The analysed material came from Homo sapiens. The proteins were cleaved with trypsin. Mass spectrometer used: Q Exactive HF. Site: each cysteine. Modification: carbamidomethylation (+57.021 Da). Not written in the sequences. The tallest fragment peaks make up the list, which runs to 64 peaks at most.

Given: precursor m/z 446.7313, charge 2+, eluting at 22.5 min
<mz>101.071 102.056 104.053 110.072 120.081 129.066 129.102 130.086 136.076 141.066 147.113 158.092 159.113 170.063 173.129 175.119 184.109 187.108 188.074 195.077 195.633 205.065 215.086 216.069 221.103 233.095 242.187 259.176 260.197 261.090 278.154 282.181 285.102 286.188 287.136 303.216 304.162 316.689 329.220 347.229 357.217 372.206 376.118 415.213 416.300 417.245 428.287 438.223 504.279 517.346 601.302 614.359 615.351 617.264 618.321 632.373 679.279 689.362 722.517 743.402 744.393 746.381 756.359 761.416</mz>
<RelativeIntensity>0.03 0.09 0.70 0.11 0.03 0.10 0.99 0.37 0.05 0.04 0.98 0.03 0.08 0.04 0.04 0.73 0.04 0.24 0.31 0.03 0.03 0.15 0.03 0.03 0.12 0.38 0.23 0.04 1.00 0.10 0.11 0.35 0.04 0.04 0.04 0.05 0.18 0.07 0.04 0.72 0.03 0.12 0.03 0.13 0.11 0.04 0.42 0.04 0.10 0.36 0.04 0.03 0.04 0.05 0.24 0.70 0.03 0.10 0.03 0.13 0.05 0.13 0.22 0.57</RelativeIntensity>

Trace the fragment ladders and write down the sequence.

The precursor ion (m/z 446.7313, charge 2+) has a neutral mass of 891.448 Da.

y series, C-terminal residue first, counted from water plus a proton (19.018):
y1 175.119: +156.101 = R
y2 303.216: +128.097 = K
y3 416.300: +113.084 = L/I
y4 517.346: +101.046 = T
y5 632.373: +115.027 = D
y6 761.416: +129.043 = E
Taking the last y ion from MH+ leaves 131.04 = M

From the N-terminus, the b series, with one proton (1.007) as its origin:
b2 261.090: +260.083 = a mass that would fit E + M
b3 376.118: +115.028 = D

Peptide matched to the spectrum: MEDTLKR, computed mass 891.448 Da. The mass differences alone cannot distinguish L from I.

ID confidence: 0.99
Peak labels:
102.056  imm E
104.053  imm M
158.092  y1-NH3
175.119  y1
233.095  a2
259.176  y4++
261.090  b2
286.188  y2-NH3
303.216  y2
316.689  y5++
372.206  y6-H2O++
376.118  b3
416.300  y3
438.223  precursor-NH3++
517.346  y4
614.359  y5-H2O
615.351  y5-NH3
632.373  y5
743.402  y6-H2O
744.393  y6-NH3
761.416  y6